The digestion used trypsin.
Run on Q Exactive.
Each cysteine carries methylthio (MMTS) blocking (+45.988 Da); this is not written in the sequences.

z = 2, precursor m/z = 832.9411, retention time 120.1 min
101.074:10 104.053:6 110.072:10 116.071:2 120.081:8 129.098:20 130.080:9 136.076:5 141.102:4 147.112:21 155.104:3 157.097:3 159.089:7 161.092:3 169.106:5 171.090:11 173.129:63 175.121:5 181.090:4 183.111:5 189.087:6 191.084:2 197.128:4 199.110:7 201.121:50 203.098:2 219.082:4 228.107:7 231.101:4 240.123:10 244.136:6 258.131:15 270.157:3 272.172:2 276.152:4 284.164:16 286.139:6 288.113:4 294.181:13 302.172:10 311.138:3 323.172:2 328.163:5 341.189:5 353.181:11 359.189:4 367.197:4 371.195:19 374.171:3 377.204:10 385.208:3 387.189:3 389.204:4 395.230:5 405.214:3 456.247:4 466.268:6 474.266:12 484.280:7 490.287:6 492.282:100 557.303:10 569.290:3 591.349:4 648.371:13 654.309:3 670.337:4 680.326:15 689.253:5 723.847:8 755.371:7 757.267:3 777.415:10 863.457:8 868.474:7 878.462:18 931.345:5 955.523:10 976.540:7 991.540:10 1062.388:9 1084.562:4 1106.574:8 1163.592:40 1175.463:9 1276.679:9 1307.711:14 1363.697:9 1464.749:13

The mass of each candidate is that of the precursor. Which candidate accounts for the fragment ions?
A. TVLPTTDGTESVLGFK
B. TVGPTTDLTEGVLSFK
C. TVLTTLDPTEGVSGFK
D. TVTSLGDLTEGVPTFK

It's D: TVTSLGDLTEGVPTFK. For the b and y ions, the match counts are 4 for A, 6 for B, 4 for C and 17 for D.

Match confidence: very strong, 99%
Fragment assignments:
imm. F: 120.08
y1: 147.11
int GV: 157.10
int TS-CO: 161.09
a2: 173.13
b2-H2O: 183.11
int TS: 189.09
int VP: 197.13
b2: 201.12
b3-H2O: 284.16
int LGD: 286.14
y2: 294.18
b3: 302.17
b4-H2O: 371.20
int GDLT: 387.19
b4: 389.20
y3: 395.23
y4-H2O: 474.27
b5-H2O: 484.28
y4: 492.28
y5: 591.35
y6: 648.37
y7: 777.42
y8: 878.46
y9: 991.54
y10: 1106.57
y11: 1163.59
y12: 1276.68
y13: 1363.70
y14: 1464.75